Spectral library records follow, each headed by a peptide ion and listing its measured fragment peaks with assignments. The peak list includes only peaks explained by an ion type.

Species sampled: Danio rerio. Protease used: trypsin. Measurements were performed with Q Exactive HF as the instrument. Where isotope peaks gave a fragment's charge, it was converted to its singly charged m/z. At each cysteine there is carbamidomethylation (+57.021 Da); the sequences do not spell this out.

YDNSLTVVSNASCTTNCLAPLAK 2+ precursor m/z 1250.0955
> 202.08 3 "int(NS)"
> 218.15 9 "y2"
> 282.18 6 "int(LAP)"
> 393.14 5 "b3"
> 428.29 73 "y4"
> 462.16 8 "b4-H2O"
> 480.17 6 "b4"
> 499.32 21 "y5"
> 565.26 4 "a5"
> 575.25 5 "b5-H2O"
> 593.26 3 "b5"
> 612.41 5 "y6"
> 676.30 7 "b6-H2O"
> 677.28 4 "b6-NH3"
> 694.31 6 "b6"
> 772.44 8 "y7"
> 775.36 10 "b7-H2O"
> 776.35 9 "b7-NH3"
> 793.37 6 "b7"
> 874.43 3 "b8-H2O"
> 875.43 4 "b8-NH3"
> 886.48 10 "y8"
> 892.44 3 "b8"
> 987.53 8 "y9"
> 1088.58 9 "y10"
> 1164.56 4 "b11"
> 1335.64 36 "y12"
> 1406.68 21 "y13"
> 1503.70 2 "y14-NH3"
> 1520.72 25 "y14"
> 1590.73 8 "y15-NH3"
> 1607.75 100 "y15"
> 1706.82 63 "y16"
> 1805.90 10 "y17"
> 1906.95 14 "y18"
Confidence in the match: firm, 99%

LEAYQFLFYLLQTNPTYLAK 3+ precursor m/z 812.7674
> 199.18 22 "int(LL-CO)"
> 201.12 11 "y2-NH3"
> 215.14 46 "a2"
> 218.15 13 "y2"
> 227.18 17 "int(LL)"
> 242.15 18 "int(LQ)"
> 243.13 46 "b2"
> 249.16 11 "int(YL-CO)"
> 261.16 9 "int(FL)"
> 277.16 8 "int(YL)"
> 283.15 10 "int(FY-CO)"
> 292.13 10 "int(YQ)"
> 311.14 12 "int(FY)"
> 314.17 15 "b3"
> 331.23 14 "y3"
> 363.17 8 "int(AYQ)"
> 424.22 11 "int(LFY)"
> 494.30 11 "y4"
> 518.30 7 "int(YLLQ)"
> 605.29 10 "b5"
> 692.40 100 "y6"
> 752.36 17 "b6"
> 806.45 65 "y7"
> 865.44 28 "b7"
> 907.49 94 "y8"
> 1012.51 61 "b8"
> 1017.52 43 "y9-H2O"
> 1035.55 61 "y9"
> 1148.64 35 "y10"
> 1175.57 27 "b9"
Confidence in the match: firm, 99%

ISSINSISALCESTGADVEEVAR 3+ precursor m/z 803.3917
> 173.13 8 "a2"
> 175.12 11 "y1"
> 183.11 5 "b2-H2O"
> 185.13 7 "int(AL)"
> 200.14 12 "int(IN-CO)"
> 201.12 22 "b2"
> 228.13 6 "int(IN)"
> 229.12 22 "int(VE)"
> 246.16 9 "y2"
> 270.14 9 "b3-H2O"
> 272.16 7 "int(ISA)"
> 286.14 7 "int(ADV)"
> 290.08 14 "int(CE)"
> 315.17 6 "int(SIN)"
> 345.22 7 "y3"
> 474.27 10 "y4"
> 497.27 7 "b5-H2O"
> 584.30 9 "b6-H2O"
> 603.31 32 "y5"
> 697.38 5 "b7-H2O"
> 702.38 27 "y6"
> 817.40 49 "y7"
> 855.45 14 "b9-H2O"
> 873.46 10 "b9"
> 888.44 27 "y8"
> 945.46 100 "y9"
> 1046.51 40 "y10"
> 1133.55 38 "y11"
> 1262.60 19 "y12"
> 1422.62 7 "y13"
Confidence in the match: firm, 99%